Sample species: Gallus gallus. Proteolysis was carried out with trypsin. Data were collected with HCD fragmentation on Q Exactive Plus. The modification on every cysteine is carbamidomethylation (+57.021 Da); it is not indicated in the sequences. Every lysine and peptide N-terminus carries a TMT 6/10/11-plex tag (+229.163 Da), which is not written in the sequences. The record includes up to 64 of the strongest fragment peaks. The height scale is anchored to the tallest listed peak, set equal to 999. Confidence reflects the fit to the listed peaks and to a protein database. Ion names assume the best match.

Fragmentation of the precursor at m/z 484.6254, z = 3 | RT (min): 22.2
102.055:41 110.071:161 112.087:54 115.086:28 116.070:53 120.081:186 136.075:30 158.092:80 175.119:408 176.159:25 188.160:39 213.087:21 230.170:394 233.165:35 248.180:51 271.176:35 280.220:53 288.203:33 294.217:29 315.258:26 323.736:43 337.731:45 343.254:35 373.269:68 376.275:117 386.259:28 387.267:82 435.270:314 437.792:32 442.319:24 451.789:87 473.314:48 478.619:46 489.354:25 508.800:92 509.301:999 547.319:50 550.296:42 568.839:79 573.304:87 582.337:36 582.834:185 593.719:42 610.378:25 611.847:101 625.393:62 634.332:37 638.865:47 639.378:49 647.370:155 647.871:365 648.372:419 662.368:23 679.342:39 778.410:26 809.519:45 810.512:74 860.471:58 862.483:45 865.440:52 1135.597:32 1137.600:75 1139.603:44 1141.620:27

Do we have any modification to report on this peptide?
Negative.

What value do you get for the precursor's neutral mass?
With 1.00728 as the proton mass, (m/z − 1.00728) × 3 = 1450.854 Da.

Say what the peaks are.
m/z 102.055: Imm-E
m/z 112.087: Imm-R-NH3
m/z 120.081: Imm-F
m/z 158.092: y1-NH3
m/z 175.119: y1
m/z 230.170: whole tag
m/z 271.176: y2-NH3
m/z 288.203: y2
m/z 294.217: b1++
m/z 337.731: b2++
m/z 387.267: b3++
m/z 435.270: y3
m/z 451.789: b4++
m/z 478.619: parent-H2O+++
m/z 509.301: b5++
m/z 550.296: y4
m/z 582.834: b6++
m/z 639.378: b7++
m/z 679.342: y5
m/z 778.410: y6
m/z 865.440: y7

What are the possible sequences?
KSVEDFLR
Confidence: 99%

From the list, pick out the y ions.
y1, y2, y3, y4, y5, y6 and y7.

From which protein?
Non-SMC condensin II complex subunit G2 (NCAPG2, A0A8V0ZVW2), residues 59 to 66.